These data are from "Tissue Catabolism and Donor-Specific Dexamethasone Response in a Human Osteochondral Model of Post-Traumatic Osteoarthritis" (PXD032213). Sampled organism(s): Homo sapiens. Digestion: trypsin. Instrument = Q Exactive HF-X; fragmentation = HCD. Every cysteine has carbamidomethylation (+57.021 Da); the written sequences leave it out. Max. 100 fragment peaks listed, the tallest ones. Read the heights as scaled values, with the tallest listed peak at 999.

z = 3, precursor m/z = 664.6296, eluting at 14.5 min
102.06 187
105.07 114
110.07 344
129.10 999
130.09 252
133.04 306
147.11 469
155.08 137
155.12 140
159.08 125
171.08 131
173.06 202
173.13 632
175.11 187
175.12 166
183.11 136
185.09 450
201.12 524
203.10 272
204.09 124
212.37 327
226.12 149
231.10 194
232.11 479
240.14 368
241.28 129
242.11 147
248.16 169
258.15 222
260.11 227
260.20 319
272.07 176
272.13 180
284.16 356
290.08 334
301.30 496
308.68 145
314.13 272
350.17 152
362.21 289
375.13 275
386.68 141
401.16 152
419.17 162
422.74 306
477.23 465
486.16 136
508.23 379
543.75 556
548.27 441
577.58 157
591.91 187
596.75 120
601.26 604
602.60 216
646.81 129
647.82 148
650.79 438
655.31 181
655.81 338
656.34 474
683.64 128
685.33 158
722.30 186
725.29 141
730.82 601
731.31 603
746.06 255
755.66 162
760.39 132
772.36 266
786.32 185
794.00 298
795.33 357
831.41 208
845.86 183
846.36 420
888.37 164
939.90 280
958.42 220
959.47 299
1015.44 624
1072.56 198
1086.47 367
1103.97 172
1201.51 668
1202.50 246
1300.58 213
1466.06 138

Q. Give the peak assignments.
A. 147.11 = y1; 248.16 = y2; 362.21 = y3; 477.23 = y4; 548.27 = y5; 685.33 = y6; 772.36 = y7; 386.68 = y7 2+; 958.42 = y9; 1015.44 = y10; 508.23 = y10 2+; 1086.47 = y11; 543.75 = y11 2+; 1201.51 = y12; 601.26 = y12 2+; 1300.58 = y13; 650.79 = y13 2+; 730.82 = y14 2+; 795.33 = y15 2+; 845.86 = y16 2+; 939.90 = y18 2+; 201.12 = b2; 129.10 = y1-H2O; 130.09 = y1-NH3; 722.30 = y14-NH3 2+; 786.32 = y15-H2O 2+; 183.11 = b2-H2O; 284.16 = b3-H2O; 888.37 = b8-H2O; 1202.50 = b12-H2O; 173.13 = a2; 175.11 = internal TT-CO; 185.09 = internal TT-H2O; 203.10 = internal TT; 231.10 = internal TE; 232.11 = internal CV-CO; 260.11 = internal CV; 272.07 = internal EC-H2O; 290.08 = internal EC; 375.13 = internal CVD; 102.06 = immonium E; 110.07 = immonium H; 133.04 = immonium C(cam); 731.31 = y14 2+ isotope

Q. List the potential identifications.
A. LSTTECVDAGGESHAN(deam)NTK (90%); else LSTTECVDAGGESHANN(deam)TK (10%)
The peaks do not settle the modification site.

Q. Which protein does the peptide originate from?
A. Peroxidasin homolog (PXDN, Q92626), residues 1410 to 1428.